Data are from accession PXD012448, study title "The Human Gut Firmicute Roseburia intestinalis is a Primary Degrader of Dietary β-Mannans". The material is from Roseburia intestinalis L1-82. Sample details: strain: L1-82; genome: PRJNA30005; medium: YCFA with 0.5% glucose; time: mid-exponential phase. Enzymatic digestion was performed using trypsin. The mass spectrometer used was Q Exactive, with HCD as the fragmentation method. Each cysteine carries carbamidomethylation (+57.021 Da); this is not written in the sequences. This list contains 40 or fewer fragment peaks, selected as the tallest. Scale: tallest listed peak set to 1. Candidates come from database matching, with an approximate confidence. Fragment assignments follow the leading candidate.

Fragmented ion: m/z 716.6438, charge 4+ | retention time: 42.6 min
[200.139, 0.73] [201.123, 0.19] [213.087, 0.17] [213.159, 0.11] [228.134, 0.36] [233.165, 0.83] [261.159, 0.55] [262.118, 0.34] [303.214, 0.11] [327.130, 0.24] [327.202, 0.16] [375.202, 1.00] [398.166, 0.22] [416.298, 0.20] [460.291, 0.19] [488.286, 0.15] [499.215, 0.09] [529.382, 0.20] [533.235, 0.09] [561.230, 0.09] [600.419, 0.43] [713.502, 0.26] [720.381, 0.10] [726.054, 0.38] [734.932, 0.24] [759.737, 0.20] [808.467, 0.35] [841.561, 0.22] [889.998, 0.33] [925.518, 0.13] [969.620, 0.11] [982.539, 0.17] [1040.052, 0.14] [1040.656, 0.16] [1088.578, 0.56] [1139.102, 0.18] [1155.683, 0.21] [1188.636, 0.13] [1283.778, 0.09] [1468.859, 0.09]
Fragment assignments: b3 = 375.202, a2 = 233.165, y3-NH3^2 = 200.139, y19^2 = 1088.578, b2 = 261.159, y5 = 600.419, y19^3 = 726.054, internal-NI = 228.134, y14^2 = 808.467, internal-FN = 262.118, y15^2 = 889.998, y6 = 713.502, y13^2 = 734.932, internal-PDN = 327.130, internal-PDNA = 398.166, y7 = 841.561, y10 = 1155.683, y4 = 529.382, y3 = 416.298, y20^3 = 759.737, a4 = 460.291, internal-VT = 201.123, y20^2 = 1139.102, internal-PD = 213.087, y17^2 = 982.539, y9 = 1040.656, internal-NIV = 327.202, b4 = 488.286, y18^2 = 1040.052, y21^2 = 1188.636, y16^2 = 925.518, y2 = 303.214, internal-IV = 213.159, y8 = 969.620, y13 = 1468.859, internal-PDNAY = 561.230, y11 = 1283.778
Rank 1: LFNIVTPDNAYFGQKDAQQLAIIKR
Confidence in the match: 99%
Modifications: none; Molecular formula: C131H207N35O37; Monoisotopic mass: 2862.5392 Da; Matched intensity: 97%; Backbone bonds with an ion: 21 of 24; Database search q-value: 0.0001; Protein match: Pantothenate synthetase (panC, C7GCJ0); Protein positions: 135-159; Species: Roseburia intestinalis; Observed mass: 2862.546 Da